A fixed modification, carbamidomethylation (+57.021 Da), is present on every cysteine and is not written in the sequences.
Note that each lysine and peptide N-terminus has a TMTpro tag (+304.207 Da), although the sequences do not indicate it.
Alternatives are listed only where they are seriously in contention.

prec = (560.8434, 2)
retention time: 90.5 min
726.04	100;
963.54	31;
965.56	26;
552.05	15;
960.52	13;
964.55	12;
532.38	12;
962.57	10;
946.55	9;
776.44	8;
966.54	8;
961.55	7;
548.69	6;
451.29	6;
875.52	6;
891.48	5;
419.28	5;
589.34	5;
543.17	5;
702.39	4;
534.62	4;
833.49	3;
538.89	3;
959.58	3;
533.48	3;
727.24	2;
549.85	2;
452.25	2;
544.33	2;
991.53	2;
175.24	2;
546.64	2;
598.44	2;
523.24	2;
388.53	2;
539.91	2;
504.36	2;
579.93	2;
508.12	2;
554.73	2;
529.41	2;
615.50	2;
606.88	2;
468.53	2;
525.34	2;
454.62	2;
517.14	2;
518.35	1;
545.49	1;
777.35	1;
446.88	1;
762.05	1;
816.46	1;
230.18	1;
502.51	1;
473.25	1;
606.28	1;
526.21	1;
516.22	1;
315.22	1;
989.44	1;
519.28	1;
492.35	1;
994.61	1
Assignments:
175.24 → y1
589.34 → y5
702.39 → y6
419.28 → b1
532.38 → b2
776.44 → b4
875.52 → b5
946.55 → b6
552.05 → precursor-H2O++
533.48 → b2 iso1
777.35 → b4 iso1
Proposed peptide: NLPFVAR (90%)
PTMs: only the fixed ones; Elemental formula: C46[13C]7H86N12[15N]2O12; Theoretical neutral mass: 1119.6725 Da; Cleavages seen: 5 of 6; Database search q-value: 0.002; Source protein: Tuberin (TSC2, P49815); Precursor neutral mass: 1119.672 Da; Residues whose order the peaks leave open: P3-F4

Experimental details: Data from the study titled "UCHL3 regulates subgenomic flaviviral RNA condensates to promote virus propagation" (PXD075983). The sample under study is from Homo sapiens. The sample: strain: HEK293; material: streptavidin pulldown of cell lysate; extract: biotinylated proteins (BASU proximity labelling, streptavidin enrichment); mixed conditions: ZIKV sfRNA-BoxB or control RNA motif, Zika virus or mock infection. Proteins were subjected to digestion with trypsin. Fragmentation by CID; spectra measured on Q Exactive HF. Low-resolution MS/MS; allow 0.5 m/z on fragment masses.